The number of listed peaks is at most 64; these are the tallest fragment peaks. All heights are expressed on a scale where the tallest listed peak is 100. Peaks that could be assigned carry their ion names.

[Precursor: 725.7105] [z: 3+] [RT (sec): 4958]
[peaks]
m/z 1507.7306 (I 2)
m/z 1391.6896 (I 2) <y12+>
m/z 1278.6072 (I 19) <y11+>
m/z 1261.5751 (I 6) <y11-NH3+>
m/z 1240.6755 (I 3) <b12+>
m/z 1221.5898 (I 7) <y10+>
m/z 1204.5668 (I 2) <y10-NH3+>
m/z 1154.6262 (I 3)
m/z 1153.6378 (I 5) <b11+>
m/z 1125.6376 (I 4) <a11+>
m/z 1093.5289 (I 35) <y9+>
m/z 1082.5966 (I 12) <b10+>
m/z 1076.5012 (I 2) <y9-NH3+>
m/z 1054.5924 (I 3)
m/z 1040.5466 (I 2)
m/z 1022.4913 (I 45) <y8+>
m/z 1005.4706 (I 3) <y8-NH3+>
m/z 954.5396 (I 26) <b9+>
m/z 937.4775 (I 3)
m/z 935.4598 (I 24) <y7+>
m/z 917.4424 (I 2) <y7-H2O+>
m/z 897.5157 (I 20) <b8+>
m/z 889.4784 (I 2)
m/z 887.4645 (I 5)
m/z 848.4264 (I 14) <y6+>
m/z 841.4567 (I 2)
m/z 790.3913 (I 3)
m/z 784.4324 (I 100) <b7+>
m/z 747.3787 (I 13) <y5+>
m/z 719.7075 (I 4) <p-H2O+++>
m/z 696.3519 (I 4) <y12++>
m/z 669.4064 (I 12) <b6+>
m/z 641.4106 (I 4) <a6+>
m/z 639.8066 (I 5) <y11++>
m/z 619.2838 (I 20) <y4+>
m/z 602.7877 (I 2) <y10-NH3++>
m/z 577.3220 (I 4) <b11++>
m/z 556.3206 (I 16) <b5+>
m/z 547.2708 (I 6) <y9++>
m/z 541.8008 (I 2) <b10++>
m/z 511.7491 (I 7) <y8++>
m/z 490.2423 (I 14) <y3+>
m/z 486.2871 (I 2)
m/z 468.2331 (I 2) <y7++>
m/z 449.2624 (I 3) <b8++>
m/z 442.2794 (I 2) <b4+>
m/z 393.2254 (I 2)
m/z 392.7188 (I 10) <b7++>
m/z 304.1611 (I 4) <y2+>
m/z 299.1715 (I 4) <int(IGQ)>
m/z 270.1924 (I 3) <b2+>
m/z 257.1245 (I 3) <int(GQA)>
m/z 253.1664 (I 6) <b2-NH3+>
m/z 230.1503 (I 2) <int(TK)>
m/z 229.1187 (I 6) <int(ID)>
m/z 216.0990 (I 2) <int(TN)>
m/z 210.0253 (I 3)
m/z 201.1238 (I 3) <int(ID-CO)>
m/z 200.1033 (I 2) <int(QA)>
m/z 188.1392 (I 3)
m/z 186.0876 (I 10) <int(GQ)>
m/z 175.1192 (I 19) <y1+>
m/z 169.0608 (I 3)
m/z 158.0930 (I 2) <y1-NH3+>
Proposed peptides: {"LRATNIDIGQASSTKEWER": 0.99}
Formula: C92H151N29O32; Precursor error: +0.8 ppm; Intensity explained: 94%; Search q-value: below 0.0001; Source protein: Uncharacterized protein (LtaPh_2101100, A0A640KF63); Measured neutral mass: 2174.110 Da; Order not fixed by the main ion series: L1-R2, A3-T4

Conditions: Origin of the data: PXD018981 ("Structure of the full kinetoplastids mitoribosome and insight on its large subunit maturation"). Species listed for the study: Leishmania tarentolae and Trypanosoma cruzi cruzi. Cryo-EM study of mitoribosomes purified from the kinetoplastid parasites Leishmania tarentolae and Trypanosoma cruzi. Proteomics of the purified mitoribosome samples identifies their protein composition. The two species are analysed separately, without a treatment comparison. Enzymatic digestion was performed using trypsin. How were the spectra acquired? On Q Exactive, using HCD.